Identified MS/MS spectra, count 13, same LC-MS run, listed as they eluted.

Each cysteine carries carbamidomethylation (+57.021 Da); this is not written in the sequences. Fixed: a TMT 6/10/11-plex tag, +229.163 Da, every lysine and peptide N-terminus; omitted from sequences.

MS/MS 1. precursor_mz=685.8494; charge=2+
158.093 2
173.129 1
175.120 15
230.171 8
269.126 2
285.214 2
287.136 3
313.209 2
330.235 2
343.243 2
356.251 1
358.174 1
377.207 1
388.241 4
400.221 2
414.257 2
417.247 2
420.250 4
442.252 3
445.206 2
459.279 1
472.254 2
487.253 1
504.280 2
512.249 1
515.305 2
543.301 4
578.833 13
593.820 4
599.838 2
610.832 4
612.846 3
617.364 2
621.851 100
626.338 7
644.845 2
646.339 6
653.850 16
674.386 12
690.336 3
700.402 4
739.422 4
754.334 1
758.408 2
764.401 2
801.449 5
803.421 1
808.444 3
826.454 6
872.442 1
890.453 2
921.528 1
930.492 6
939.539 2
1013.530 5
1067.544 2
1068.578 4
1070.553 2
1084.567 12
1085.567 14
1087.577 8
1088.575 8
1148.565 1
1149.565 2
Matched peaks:
175.120	y1
417.247	y3
504.280	y4
617.364	y5
764.401	y6
377.207	b1
754.334	b4
1067.544	b7
158.093	y1-NH3
287.136	y2-NH3
400.221	y3-NH3
487.253	y4-NH3
700.402	y6-CH4SO
801.449	y7-CH4SO
930.492	y8-CH4SO
442.252	b2-CH4SO
543.301	b3-CH4SO
690.336	b4-CH4SO
803.421	b5-CH4SO
890.453	b6-CH4SO
653.850	precursor-CH4SO 2+
230.171	intact tag
Candidates, best first: {"M(ox)ETM(ox)ISLER": "probable"}
Modifications: oxidation on M1 and oxidation on M4 | Calculated monoisotopic mass: 1369.6784 Da | Bonds covered: 7 of 8

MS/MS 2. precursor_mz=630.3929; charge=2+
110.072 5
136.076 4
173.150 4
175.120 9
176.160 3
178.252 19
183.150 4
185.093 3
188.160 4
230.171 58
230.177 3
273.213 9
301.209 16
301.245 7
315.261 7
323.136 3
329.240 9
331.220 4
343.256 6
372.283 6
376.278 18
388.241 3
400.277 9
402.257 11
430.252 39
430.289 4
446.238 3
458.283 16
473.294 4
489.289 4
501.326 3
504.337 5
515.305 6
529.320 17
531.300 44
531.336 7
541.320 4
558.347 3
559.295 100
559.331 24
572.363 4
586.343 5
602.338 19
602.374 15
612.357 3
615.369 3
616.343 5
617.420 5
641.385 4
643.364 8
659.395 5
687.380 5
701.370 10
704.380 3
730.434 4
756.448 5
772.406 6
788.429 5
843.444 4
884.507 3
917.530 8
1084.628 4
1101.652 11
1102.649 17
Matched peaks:
376.278	y1
504.337	y2
617.420	y3
917.530	y6
343.256	b1
643.364	b4
756.448	b5
884.507	b6
315.261	a1
615.369	a4
230.171	intact tag
Candidates, best first: {"INGELQK": "probable"}
Modifications: only the fixed ones | Calculated monoisotopic mass: 1258.7651 Da | Bonds covered: 4 of 6

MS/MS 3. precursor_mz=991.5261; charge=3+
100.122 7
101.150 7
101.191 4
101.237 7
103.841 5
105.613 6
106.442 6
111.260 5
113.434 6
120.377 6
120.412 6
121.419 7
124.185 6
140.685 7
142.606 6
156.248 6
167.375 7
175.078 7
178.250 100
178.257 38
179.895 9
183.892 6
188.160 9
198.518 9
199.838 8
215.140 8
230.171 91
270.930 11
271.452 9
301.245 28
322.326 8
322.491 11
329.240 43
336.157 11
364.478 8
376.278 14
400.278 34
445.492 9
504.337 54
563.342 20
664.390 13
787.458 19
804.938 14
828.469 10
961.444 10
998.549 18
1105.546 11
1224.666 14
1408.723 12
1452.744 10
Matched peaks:
376.278	y1
504.337	y2
787.458	y5
998.549	y7
804.938	y12 2+
329.240	b1
400.278	b2
563.342	b3
664.390	b4
301.245	a1
336.157	int AYT
230.171	intact tag
Candidates, best first: {"VAYTLEQNTDQTRPQPNPADQK": "probable"}
Modifications: only the fixed ones | Calculated monoisotopic mass: 2971.5405 Da | Bonds covered: 9 of 21

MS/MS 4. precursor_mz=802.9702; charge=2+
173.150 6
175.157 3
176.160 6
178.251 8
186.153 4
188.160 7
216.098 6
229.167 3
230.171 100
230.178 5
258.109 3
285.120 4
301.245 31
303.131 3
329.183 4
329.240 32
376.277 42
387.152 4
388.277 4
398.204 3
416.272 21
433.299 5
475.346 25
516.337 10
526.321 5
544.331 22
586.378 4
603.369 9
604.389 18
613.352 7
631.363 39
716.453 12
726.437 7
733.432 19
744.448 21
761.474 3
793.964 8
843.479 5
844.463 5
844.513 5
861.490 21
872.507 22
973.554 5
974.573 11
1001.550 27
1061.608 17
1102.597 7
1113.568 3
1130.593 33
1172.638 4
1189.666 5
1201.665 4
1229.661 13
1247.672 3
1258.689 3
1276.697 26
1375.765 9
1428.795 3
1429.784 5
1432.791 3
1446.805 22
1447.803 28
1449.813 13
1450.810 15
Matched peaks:
376.277	y1
475.346	y2
604.389	y3
733.432	y4
861.490	y5
974.573	y6
1061.608	y7
1189.666	y8
1276.697	y9
329.240	b1
416.272	b2
544.331	b3
631.363	b4
744.448	b5
872.507	b6
1001.550	b7
1130.593	b8
1229.661	b9
586.378	y3-H2O
843.479	y5-H2O
844.463	y5-NH3
1172.638	y8-NH3
1258.689	y9-H2O
526.321	b3-H2O
613.352	b4-H2O
726.437	b5-H2O
1113.568	b8-NH3
301.245	a1
388.277	a2
516.337	a3
603.369	a4
716.453	a5
844.513	a6
973.554	a7
1102.597	a8
1201.665	a9
793.964	precursor-H2O 2+
216.098	int SQ
258.109	int QE
285.120	int SQS-H2O
303.131	int SQS
329.183	int QSI
387.152	int QEE
230.171	intact tag
Candidates, best first: {"VSQSIQEEVK": "confident"}
Modifications: only the fixed ones | Calculated monoisotopic mass: 1603.9187 Da | Bonds covered: 9 of 9

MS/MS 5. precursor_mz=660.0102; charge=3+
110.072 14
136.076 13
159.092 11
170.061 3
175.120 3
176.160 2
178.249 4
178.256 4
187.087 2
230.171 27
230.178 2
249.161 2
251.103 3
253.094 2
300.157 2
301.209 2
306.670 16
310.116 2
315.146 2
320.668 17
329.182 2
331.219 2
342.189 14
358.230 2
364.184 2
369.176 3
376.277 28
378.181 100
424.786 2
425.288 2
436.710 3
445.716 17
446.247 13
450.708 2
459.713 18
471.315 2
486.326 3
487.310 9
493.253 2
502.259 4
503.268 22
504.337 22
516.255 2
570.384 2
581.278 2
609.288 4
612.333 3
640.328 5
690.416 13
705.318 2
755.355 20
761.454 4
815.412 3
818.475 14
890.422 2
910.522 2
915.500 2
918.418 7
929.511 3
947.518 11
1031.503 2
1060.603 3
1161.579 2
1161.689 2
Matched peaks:
376.277	y1
504.337	y2
690.416	y3
761.454	y4
818.475	y5
947.518	y6
1060.603	y7
612.333	y8 2+
331.219	b1
446.247	b2
503.268	b3
640.328	b4
320.668	b4 2+
755.355	b5
378.181	b5 2+
918.418	b6
459.713	b6 2+
1031.503	b7
516.255	b7 2+
609.288	b9 2+
486.326	y2-H2O
487.310	y2-NH3
929.511	y6-H2O
369.176	b5-H2O 2+
450.708	b6-H2O 2+
890.422	a6
253.094	int HD
300.157	int IEG
310.116	int DGH
315.146	int WQ
110.072	immonium H
136.076	immonium Y
159.092	immonium W
230.171	intact tag
Candidates, best first: {"TDGHDYIEGAWQK": "confident"}
Modifications: only the fixed ones | Calculated monoisotopic mass: 1976.9998 Da | Bonds covered: 12 of 12

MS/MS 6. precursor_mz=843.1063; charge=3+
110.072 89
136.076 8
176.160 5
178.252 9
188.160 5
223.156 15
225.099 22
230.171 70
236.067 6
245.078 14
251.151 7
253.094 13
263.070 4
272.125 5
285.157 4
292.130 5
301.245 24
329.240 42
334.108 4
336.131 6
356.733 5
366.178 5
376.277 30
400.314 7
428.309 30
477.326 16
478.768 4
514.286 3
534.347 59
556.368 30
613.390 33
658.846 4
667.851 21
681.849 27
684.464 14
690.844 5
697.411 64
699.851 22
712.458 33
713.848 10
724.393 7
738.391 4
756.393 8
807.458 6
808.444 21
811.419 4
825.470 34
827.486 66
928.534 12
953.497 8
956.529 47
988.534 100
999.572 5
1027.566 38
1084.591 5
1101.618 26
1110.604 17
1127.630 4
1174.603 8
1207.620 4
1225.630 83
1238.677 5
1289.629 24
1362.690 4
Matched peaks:
376.277	y1
477.326	y2
534.347	y3
697.411	y4
825.470	y5
988.534	y6
1101.618	y7
1238.677	y8
329.240	b1
428.309	b2
556.368	b3
613.390	b4
712.458	b5
827.486	b6
956.529	b7
1027.566	b8
1174.603	b9
1289.629	b10
713.848	b11 2+
807.458	y5-H2O
808.444	y5-NH3
1084.591	y7-NH3
1110.604	b9-CH4SO
1225.630	b10-CH4SO
1362.690	b11-CH4SO
301.245	a1
400.314	a2
684.464	a5
928.534	a7
999.572	a8
223.156	int HI-CO
225.099	int DH-CO
245.078	int DE
251.151	int HI
253.094	int DH
263.070	int M(ox)D
272.125	int GVD
285.157	int VQG
292.130	int YQ
334.108	int AM(ox)D
366.178	int DHI
110.072	immonium H
136.076	immonium Y
230.171	intact tag
Candidates, best first: {"VVQGVDEAM(ox)DHIYQYGTK": "confident"}
Modifications: oxidation on M9 | Calculated monoisotopic mass: 2526.2830 Da | Bonds covered: 17 of 17

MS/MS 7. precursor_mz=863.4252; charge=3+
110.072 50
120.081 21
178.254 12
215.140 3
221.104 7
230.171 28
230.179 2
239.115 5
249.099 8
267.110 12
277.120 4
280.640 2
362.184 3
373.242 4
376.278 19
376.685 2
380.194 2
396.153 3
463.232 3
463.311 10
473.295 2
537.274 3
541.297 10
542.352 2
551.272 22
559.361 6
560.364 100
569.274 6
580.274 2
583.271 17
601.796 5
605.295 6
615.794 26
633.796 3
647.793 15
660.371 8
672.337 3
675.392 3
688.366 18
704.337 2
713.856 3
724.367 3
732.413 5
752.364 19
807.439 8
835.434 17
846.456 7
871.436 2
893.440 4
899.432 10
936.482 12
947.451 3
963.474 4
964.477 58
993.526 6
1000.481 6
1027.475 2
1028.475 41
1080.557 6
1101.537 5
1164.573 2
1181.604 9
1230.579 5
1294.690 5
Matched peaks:
376.278	y1
463.311	y2
560.364	y3
675.392	y4
732.413	y5
846.456	y6
993.526	y7
1080.557	y8
1181.604	y9
1294.690	y10
605.295	b3
752.364	b4
899.432	b5
1028.475	b6
583.271	b7 2+
647.793	b8 2+
704.337	b9 2+
542.352	y3-H2O
1164.573	y9-NH3
541.297	b3-CH4SO
688.366	b4-CH4SO
835.434	b5-CH4SO
964.477	b6-CH4SO
1101.537	b7-CH4SO
1230.579	b8-CH4SO
724.367	a4
871.436	a5
1000.481	a6
215.140	int IT
239.115	int EH-CO
249.099	int EH-H2O
267.110	int EH
277.120	int FE
362.184	int HEI-H2O
380.194	int HEI
396.153	int EHE
110.072	immonium H
120.081	immonium F
230.171	intact tag
Candidates, best first: {"M(ox)NNFFEHEITSFNGDPSK": "confident"}
Modifications: oxidation on M1 | Calculated monoisotopic mass: 2587.2419 Da | Bonds covered: 15 of 17

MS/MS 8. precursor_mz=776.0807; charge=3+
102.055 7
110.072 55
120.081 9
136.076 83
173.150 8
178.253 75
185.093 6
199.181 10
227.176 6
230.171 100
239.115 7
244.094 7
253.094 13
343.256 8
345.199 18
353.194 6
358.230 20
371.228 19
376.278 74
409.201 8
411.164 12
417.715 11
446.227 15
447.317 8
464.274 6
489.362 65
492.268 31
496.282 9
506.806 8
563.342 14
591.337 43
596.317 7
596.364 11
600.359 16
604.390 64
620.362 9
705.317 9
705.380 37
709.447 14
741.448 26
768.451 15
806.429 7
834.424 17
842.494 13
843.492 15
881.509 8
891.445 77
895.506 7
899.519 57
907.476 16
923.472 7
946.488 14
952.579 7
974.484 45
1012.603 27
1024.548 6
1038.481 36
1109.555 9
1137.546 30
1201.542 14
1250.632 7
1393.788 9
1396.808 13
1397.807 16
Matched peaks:
376.278	y1
489.362	y2
604.390	y3
741.448	y4
371.228	y4 2+
842.494	y5
899.519	y6
1012.603	y7
506.806	y7 2+
563.342	y8 2+
345.199	b1
492.268	b2
591.337	b3
705.380	b4
834.424	b5
891.445	b6
1038.481	b7
1201.542	b8
881.509	y6-H2O
974.484	b7-CH4SO
1137.546	b8-CH4SO
1250.632	b9-CH4SO
464.274	a2
806.429	a5
199.181	int II-CO
227.176	int II
239.115	int TH
244.094	int NE
253.094	int HD
411.164	int GTHD
102.055	immonium E
110.072	immonium H
120.081	immonium F
136.076	immonium Y
230.171	intact tag
Candidates, best first: {"DFVNEGM(ox)YIIGTHDLK": "confident"}
Modifications: oxidation on M7 | Calculated monoisotopic mass: 2325.2081 Da | Bonds covered: 15 of 15

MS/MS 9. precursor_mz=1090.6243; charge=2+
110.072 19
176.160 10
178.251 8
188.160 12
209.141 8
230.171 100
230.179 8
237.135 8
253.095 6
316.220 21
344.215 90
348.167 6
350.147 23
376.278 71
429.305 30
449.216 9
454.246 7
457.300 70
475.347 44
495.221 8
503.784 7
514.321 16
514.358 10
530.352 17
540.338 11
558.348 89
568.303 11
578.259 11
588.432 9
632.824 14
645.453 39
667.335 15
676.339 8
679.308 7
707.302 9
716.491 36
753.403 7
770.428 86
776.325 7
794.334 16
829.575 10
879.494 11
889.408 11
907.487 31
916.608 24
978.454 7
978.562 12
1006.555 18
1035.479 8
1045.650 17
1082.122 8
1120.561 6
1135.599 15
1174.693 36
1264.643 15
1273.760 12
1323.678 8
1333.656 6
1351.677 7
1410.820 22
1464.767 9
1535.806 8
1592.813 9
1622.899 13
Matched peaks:
376.278	y1
475.347	y2
588.432	y3
645.453	y4
716.491	y5
829.575	y6
916.608	y7
1045.650	y8
1174.693	y9
1273.760	y10
1410.820	y11
1622.899	y13
344.215	b1
457.300	b2
558.348	b3
770.428	b5
907.487	b6
1006.555	b7
1135.599	b8
568.303	b8 2+
1264.643	b9
632.824	b9 2+
1351.677	b10
676.339	b10 2+
1464.767	b11
1535.806	b12
1592.813	b13
514.321	y8-H2O 2+
540.338	b3-H2O
753.403	b5-NH3
1333.656	b10-H2O
667.335	b10-H2O 2+
316.220	a1
429.305	a2
530.352	a3
879.494	a6
978.562	a7
1323.678	a10
1082.122	precursor-NH3 2+
209.141	int HV-CO
237.135	int HV
253.095	int DH
350.147	int PDH
449.216	int PDHV
495.221	int HVEE
578.259	int PDHVE
707.302	int PDHVEE
110.072	immonium H
230.171	intact tag
Candidates, best first: {"NLTPDHVEESIAGIVK": "confident"}
Modifications: only the fixed ones | Calculated monoisotopic mass: 2179.2254 Da | Bonds covered: 14 of 15

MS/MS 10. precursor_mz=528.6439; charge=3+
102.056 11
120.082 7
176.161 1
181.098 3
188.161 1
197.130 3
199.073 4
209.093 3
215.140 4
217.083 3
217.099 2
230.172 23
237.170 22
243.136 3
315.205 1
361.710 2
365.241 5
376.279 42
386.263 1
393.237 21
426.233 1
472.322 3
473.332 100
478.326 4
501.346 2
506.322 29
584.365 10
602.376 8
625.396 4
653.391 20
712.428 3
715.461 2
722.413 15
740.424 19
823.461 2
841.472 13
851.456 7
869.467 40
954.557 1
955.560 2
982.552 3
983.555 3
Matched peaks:
376.279	y1
473.332	y2
237.170	y2 2+
602.376	y3
715.461	y4
393.237	b1
506.322	b2
653.391	b3
740.424	b4
869.467	b5
982.552	b6
584.365	y3-H2O
722.413	b4-H2O
851.456	b5-H2O
365.241	a1
478.326	a2
625.396	a3
712.428	a4
841.472	a5
954.557	a6
199.073	int SE-H2O
215.140	int EI-CO
217.083	int SE
243.136	int EI
102.056	immonium E
120.082	immonium F
230.172	intact tag
983.555	b6 isotope
Candidates, best first: {"YLFSEIEPK": "confident"}
Modifications: only the fixed ones | Calculated monoisotopic mass: 1582.9012 Da | Bonds covered: 8 of 8

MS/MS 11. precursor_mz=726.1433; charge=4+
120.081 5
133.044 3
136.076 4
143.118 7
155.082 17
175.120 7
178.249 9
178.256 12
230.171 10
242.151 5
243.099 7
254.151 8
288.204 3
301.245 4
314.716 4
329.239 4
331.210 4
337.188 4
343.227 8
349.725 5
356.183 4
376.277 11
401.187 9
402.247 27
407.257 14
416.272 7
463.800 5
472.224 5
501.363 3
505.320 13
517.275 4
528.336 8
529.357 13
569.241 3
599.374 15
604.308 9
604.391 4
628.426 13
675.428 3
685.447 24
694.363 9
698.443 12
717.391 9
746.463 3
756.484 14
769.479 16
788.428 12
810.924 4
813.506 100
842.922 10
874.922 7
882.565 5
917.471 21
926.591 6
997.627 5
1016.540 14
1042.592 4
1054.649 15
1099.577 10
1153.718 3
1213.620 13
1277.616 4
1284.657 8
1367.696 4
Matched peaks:
175.120	y1
331.210	y3
402.247	y4
517.275	y5
604.308	y6
717.391	y7
788.428	y8
917.471	y9
1016.540	y10
1277.616	y12
874.922	y17 2+
329.239	b1
416.272	b2
529.357	b3
628.426	b4
685.447	b5
756.484	b6
813.506	b7
926.591	b8
997.627	b9
1054.649	b10
1153.718	b11
1099.577	y11-CH4SO
1213.620	y12-CH4SO
1284.657	y13-CH4SO
842.922	y17-CH4SO 2+
301.245	a1
501.363	a3
155.082	int PG
242.151	int AGI
254.151	int GVP
401.187	int PGVM(ox)
472.224	int PGVM(ox)A
230.171	intact tag
Candidates, best first: {"VSIVGAGIAGVPGVM(ox)ANM(ox)VEALSDAGVR": "confident"}
Modifications: oxidation on M15 and oxidation on M18 | Calculated monoisotopic mass: 2900.5303 Da | Bonds covered: 21 of 27

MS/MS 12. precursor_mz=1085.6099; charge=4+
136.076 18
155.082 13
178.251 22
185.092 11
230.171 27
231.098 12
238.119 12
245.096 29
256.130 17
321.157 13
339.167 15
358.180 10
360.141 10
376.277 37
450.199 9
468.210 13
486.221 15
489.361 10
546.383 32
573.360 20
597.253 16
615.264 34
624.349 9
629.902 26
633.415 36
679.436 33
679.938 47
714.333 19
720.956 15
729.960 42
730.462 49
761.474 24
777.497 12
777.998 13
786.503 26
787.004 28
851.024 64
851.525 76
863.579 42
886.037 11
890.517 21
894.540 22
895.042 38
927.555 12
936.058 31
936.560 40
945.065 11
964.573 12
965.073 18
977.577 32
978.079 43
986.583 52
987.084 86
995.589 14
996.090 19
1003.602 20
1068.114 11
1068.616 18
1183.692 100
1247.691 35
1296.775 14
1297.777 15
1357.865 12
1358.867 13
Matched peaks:
376.277	y1
489.361	y2
546.383	y3
633.415	y4
761.474	y5
890.517	y6
1003.602	y7
1247.691	y9
624.349	y9 2+
863.579	b3
573.360	b6 2+
629.902	b7 2+
1357.865	b8
679.436	b8 2+
729.960	b9 2+
786.503	b10 2+
851.024	b11 2+
894.540	b12 2+
945.065	b13 2+
995.589	b14 2+
986.583	y7-NH3
1183.692	y9-CH4SO
1296.775	y10-CH4SO
720.956	b9-H2O 2+
777.497	b10-H2O 2+
936.058	b13-H2O 2+
987.084	b14-NH3 2+
1068.114	b15-H2O 2+
1068.616	b15-NH3 2+
155.082	int PG
231.098	int TE
238.119	int PGT-H2O
245.096	int PM(ox)
256.130	int PGT
358.180	int LPM(ox)
360.141	int TEE
486.221	int PGTTE
615.264	int PGTTEE
136.076	immonium Y
230.171	intact tag
679.938	b8 2+ isotope
730.462	b9 2+ isotope
777.998	b10-H2O 2+ isotope
787.004	b10 2+ isotope
851.525	b11 2+ isotope
895.042	b12 2+ isotope
936.560	b13-H2O 2+ isotope
996.090	b14 2+ isotope
1297.777	y10-CH4SO isotope
1358.867	b8 isotope
Candidates, best first: {"YLKPGQLVTLESTTYPGTTEEVILPM(ox)LEQSGLK": "confident"}
Modifications: oxidation on M26 | Calculated monoisotopic mass: 4338.3893 Da | Bonds covered: 18 of 32

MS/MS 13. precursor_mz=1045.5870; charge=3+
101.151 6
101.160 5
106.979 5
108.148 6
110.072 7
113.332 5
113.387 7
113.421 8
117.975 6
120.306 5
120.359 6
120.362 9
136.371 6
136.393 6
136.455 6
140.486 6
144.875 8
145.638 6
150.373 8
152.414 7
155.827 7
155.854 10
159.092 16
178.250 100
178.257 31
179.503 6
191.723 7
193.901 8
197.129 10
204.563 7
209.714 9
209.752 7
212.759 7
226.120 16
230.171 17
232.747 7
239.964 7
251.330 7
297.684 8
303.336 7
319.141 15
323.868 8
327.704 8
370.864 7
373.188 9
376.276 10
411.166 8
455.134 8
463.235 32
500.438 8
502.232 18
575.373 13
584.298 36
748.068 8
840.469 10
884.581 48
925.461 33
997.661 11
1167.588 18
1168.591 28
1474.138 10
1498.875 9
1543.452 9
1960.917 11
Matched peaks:
376.276	y1
575.373	y3
884.581	y6
997.661	y7
1498.875	y12
297.684	b4 2+
925.461	b7
463.235	b7 2+
1167.588	b9
584.298	b9 2+
226.120	int PGA
373.188	int PGAF
502.232	int PGAFE
110.072	immonium H
159.092	immonium W
230.171	intact tag
Candidates, best first: {"HGVAESDIEIAWVPGAFEIPLVAQK": "probable"}
Modifications: only the fixed ones | Calculated monoisotopic mass: 3133.7218 Da | Bonds covered: 8 of 24

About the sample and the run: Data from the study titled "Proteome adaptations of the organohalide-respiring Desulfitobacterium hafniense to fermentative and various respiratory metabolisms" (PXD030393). The sample is from Desulfitobacterium hafniense DCB-2. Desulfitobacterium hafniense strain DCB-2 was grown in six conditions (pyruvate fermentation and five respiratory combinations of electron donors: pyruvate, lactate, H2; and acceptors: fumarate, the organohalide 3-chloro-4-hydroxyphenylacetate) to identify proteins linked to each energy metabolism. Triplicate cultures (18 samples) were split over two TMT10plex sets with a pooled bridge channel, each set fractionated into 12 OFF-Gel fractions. Proteins were cut into peptides with trypsin. Setup: Orbitrap Fusion Lumos, HCD.